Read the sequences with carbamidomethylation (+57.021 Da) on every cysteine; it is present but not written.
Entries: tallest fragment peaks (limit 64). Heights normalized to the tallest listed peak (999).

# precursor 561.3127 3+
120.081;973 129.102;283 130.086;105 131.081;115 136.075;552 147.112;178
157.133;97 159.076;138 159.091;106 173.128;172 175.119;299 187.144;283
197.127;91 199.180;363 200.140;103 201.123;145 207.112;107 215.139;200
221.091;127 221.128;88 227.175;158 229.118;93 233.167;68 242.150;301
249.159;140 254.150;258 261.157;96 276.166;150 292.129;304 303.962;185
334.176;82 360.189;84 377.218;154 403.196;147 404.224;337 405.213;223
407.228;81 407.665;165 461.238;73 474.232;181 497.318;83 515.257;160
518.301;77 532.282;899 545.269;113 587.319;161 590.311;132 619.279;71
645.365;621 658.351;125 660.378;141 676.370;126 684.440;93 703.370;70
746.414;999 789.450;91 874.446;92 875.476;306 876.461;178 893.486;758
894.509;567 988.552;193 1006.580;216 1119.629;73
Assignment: ASLYGAILFTLQQTR
Match probability: 99%
Alternatives: n/a
Modified residues: none | Elemental formula: C77H124N20O22 | Monoisotopic mass: 1680.9199 Da | Matched intensity: 72% | Bond coverage: 9 of 14 | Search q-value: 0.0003 | Protein match: Trimeric intracellular cation channel type A (Tmem38a, Q3TMP8) | Residues: 189-203 | Protein's organism: Mus musculus | Observed mass: 1680.916 Da | Order not shown by the fragments: A1-S2, L3-I7
Ions assigned:
120.081;973[F immonium] 129.102;283[unassigned] 130.086;105[unassigned] 131.081;115[a(2)] 136.075;552[Y immonium] 147.112;178[unassigned]
157.133;97[unassigned] 159.076;138[b(2)] 159.091;106[unassigned] 173.128;172[int(SL-CO)] 175.119;299[y(1)] 187.144;283[int(TL-CO)]
197.127;91[int(TL-H2O)] 199.180;363[int(IL-CO)] 200.140;103[unassigned] 201.123;145[int(SL)] 207.112;107[unassigned] 215.139;200[int(TL)]
221.091;127[int(YG)] 221.128;88[unassigned] 227.175;158[int(IL)] 229.118;93[unassigned] 233.167;68[unassigned] 242.150;301[int(LQ)]
249.159;140[unassigned] 254.150;258[b(3)-H2O] 261.157;96[int(LF)] 276.166;150[y(2)] 292.129;304[int(YGA)] 303.962;185[unassigned]
334.176;82[int(LYG)] 360.189;84[unassigned] 377.218;154[unassigned] 403.196;147[unassigned] 404.224;337[y(3)] 405.213;223[int(LYGA)]
407.228;81[unassigned] 407.665;165[unassigned] 461.238;73[unassigned] 474.232;181[b(5)-H2O] 497.318;83[unassigned] 515.257;160[y(4)-NH3]
518.301;77[unassigned] 532.282;899[y(4)] 545.269;113[b(6)-H2O] 587.319;161[unassigned] 590.311;132[unassigned] 619.279;71[unassigned]
645.365;621[y(5)] 658.351;125[b(7)-H2O] 660.378;141[unassigned] 676.370;126[b(7)] 684.440;93[unassigned] 703.370;70[unassigned]
746.414;999[y(6)] 789.450;91[b(8)] 874.446;92[unassigned] 875.476;306[y(7)-H2O] 876.461;178[y(7)-NH3] 893.486;758[y(7)]
894.509;567[unassigned] 988.552;193[y(8)-H2O] 1006.580;216[unassigned] 1119.629;73[unassigned]

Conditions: The sample under study is from Mus musculus. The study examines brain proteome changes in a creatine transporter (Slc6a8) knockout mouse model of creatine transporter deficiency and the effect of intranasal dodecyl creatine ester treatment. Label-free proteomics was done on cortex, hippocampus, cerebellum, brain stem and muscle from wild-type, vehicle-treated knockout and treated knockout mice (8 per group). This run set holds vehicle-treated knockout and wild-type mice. Proteins were cut into peptides with trypsin. These are HCD spectra acquired on Q Exactive HF.